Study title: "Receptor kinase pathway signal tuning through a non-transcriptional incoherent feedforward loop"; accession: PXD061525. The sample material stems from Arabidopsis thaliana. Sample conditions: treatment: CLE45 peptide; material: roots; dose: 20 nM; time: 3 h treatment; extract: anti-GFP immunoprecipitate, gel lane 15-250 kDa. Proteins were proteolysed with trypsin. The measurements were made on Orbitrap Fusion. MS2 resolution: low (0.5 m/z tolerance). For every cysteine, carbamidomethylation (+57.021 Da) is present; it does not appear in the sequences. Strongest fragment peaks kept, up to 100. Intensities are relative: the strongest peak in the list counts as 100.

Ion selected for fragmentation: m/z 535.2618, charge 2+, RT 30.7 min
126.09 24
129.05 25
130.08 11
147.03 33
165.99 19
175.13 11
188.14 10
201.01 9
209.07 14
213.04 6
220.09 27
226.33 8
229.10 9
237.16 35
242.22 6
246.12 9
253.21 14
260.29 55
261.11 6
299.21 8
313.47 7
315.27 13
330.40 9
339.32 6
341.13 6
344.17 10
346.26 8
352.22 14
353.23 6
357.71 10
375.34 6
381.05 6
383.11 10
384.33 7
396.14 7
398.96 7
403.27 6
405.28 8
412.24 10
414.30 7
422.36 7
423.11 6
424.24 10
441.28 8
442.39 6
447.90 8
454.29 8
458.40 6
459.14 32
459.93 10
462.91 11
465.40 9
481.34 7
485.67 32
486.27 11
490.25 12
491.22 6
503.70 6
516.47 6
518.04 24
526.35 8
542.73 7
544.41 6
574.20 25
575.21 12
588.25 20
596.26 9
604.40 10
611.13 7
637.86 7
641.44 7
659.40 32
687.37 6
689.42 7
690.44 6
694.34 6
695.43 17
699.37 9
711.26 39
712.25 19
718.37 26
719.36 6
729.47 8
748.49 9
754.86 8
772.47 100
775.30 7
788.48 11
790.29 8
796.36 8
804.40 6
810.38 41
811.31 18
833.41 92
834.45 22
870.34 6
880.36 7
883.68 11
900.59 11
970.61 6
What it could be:
1. VHDLDDDIK [high, 99%]
Calculated monoisotopic mass: 1068.5088 Da; Precursor mass error: +0.3 ppm; Intensity explained: 34%; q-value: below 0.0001; Stretches of unproven order: none
Annotated peaks:
129.05,y1-H2O
147.03,y1
237.16,b2
242.22,y2-H2O
260.29,y2
352.22,b3
375.34,y3
465.40,b4
485.67,y8²⁺
490.25,y4
588.25,y5-NH3
695.43,b6
718.37,y6
719.36,y6 13C
810.38,b7
811.31,b7 13C
833.41,y7
834.45,y7 13C
970.61,y8